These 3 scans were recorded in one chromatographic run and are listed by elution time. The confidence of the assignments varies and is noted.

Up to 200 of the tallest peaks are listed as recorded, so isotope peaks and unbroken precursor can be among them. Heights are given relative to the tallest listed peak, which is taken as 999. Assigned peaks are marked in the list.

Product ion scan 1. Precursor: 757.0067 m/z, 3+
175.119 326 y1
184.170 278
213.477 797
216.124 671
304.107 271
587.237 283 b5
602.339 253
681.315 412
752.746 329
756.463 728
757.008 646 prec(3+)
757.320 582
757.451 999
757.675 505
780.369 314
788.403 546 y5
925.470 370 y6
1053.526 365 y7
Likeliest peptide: (+42.01)-ADSRDPASDQMQHWK(+42.01)EQR
ID confidence: 0.90
Could also be: none
Formula: C93H141N31O34S | Source protein: Catalase (CAT, P04040) | Protein's organism: Homo sapiens

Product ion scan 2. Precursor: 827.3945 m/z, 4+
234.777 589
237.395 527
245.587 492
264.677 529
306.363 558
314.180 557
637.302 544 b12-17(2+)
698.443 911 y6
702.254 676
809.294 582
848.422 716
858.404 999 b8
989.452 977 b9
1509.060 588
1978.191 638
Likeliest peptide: HQSTSFGLMLTSYIASC(+57.02)WNHDGDPVELLK
ID confidence: 0.60
Could also be: none

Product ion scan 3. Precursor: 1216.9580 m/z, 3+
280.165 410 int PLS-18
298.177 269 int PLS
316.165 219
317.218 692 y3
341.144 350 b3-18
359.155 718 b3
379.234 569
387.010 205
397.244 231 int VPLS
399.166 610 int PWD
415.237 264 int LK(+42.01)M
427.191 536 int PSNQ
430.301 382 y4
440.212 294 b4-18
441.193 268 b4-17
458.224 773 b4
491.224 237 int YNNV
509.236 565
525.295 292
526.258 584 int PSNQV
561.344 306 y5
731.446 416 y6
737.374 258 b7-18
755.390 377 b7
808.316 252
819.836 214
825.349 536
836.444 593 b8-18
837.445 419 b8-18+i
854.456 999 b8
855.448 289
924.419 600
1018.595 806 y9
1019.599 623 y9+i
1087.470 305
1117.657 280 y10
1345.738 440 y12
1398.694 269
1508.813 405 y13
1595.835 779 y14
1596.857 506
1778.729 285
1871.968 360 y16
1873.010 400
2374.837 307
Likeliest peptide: QTEVPLSVPWDPSNQVYLSYNNVSSLK(+42.01)MLVAK
ID confidence: 0.90
Could also be: none
Formula: C165H258N40O51S | Source protein: Acyl-coenzyme A thioesterase 11 (ACOT11, Q8WXI4) | Protein's organism: Homo sapiens

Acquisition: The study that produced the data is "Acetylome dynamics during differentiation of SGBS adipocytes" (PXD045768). Source organism: Homo sapiens. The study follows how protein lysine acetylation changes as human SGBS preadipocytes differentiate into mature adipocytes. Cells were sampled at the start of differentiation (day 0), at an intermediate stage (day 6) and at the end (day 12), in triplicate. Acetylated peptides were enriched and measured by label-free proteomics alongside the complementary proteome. The sample: strain: SGBS; material: differentiating adipocytes (cells); treatment: adipogenic differentiation; extract: acetyl-lysine immunoaffinity enriched peptides. The digest was prepared with trypsin. These spectra were measured on Q Exactive HF.